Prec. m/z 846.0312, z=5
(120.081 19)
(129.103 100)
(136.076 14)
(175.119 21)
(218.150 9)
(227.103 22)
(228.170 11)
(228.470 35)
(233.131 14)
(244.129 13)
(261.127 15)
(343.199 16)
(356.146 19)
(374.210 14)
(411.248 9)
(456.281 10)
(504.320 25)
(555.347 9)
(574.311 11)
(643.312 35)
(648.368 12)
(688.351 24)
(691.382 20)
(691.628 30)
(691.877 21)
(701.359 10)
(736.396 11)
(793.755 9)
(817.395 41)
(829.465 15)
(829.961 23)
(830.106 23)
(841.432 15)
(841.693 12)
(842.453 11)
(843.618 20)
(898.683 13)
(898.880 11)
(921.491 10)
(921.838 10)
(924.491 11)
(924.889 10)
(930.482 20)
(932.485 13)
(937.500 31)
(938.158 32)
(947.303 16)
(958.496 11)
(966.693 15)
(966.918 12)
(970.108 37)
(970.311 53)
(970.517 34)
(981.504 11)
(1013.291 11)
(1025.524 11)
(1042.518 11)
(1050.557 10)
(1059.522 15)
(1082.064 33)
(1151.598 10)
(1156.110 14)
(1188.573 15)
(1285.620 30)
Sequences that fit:
1) KDVLVATDVASKGLDFPAIQHVINYDMPEEIENYVHR, 0.90
Mods: none
Monoisotopic mass: 4225.1154 Da
Precursor error: +1.0 ppm
Share of listed intensity explained: 31%
Stretches of unproven order: K1-D2, A6-D8, V9-D26, V35-H36
Assignments: imm F at 120.081; imm Y at 136.076; y1 at 175.119; b2-NH3 at 227.103; b2 at 244.129; b3 at 343.199; int PEE at 356.146; y3 at 411.248; b4 at 456.281; b5 at 555.347; y4 at 574.311; y10(2+) at 643.312; y5 at 688.351; y6 at 817.395; b8 at 842.453; y7 at 930.482; b26(3+) at 937.500; y8 at 1059.522; y9 at 1188.573; y10 at 1285.620

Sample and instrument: Sample from Homo sapiens. Recorded for this sample: strain: HEK-293T; material: nuclear extract; extract: mNeonGreen-Trap immunoprecipitation. Proteins were proteolysed with trypsin. Spectra were acquired by HCD fragmentation; the instrument was Orbitrap Exploris 480.